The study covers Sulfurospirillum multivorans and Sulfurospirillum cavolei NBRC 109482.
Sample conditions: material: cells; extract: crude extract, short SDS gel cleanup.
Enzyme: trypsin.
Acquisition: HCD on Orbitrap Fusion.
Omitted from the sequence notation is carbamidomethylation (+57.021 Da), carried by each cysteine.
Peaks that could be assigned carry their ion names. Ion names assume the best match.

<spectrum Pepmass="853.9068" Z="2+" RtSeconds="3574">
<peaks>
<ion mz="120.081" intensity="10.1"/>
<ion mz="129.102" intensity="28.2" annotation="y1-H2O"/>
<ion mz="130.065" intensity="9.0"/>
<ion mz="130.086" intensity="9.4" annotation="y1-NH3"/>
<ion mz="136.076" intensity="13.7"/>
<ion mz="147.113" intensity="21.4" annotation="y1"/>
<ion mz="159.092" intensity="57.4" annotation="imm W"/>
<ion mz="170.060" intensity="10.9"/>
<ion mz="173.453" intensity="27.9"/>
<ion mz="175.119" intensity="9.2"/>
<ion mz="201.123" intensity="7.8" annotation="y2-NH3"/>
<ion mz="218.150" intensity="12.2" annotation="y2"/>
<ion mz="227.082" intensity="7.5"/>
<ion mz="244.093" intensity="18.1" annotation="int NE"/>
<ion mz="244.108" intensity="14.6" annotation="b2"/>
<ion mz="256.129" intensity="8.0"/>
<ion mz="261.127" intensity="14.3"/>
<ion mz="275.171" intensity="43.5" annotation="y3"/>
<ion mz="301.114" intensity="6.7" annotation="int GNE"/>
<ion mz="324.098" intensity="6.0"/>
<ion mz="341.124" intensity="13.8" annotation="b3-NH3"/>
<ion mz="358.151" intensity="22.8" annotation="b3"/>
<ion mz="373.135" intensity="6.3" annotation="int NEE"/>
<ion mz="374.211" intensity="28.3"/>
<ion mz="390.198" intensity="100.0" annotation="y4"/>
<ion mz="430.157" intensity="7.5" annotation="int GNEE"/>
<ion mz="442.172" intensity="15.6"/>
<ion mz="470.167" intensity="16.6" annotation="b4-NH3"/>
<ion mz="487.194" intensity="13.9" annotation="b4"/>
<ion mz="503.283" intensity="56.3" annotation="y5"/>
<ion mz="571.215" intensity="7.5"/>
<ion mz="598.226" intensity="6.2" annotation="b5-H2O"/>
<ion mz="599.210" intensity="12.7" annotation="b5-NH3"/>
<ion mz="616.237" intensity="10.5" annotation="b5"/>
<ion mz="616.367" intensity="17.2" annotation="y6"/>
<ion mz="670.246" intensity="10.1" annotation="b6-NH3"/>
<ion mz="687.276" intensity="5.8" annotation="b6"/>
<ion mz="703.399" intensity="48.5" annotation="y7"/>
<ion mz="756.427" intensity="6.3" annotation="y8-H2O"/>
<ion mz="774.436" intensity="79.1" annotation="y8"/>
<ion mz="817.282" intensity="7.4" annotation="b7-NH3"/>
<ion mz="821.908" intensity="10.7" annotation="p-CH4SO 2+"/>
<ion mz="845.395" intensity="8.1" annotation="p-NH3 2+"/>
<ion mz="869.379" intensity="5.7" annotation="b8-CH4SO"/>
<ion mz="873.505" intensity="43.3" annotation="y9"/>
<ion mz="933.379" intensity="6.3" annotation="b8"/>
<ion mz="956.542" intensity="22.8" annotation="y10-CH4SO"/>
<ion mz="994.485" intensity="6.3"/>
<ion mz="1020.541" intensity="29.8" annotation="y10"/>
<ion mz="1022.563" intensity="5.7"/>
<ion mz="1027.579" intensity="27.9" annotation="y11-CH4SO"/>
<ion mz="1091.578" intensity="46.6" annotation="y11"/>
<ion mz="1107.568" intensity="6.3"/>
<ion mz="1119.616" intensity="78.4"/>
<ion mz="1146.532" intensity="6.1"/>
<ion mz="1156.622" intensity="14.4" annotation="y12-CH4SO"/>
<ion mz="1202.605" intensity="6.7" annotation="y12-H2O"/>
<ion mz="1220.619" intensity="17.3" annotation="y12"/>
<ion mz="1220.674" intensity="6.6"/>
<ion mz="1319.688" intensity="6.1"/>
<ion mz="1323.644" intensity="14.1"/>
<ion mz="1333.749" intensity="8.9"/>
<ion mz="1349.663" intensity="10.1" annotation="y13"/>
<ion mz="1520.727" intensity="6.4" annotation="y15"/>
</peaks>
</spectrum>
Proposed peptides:
1. WGNEEAM(+15.99)VASILN(+0.98)GAK - 99%
Mods: oxidation on M7 and deamidation on N13 | Calculated monoisotopic mass: 1705.7981 Da | Precursor mass error: +0.5 ppm | Share of listed intensity explained: 75% | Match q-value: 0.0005 | Species: Sulfurospirillum multivorans | Observed mass: 1705.799 Da | Order not fixed by the main ion series: none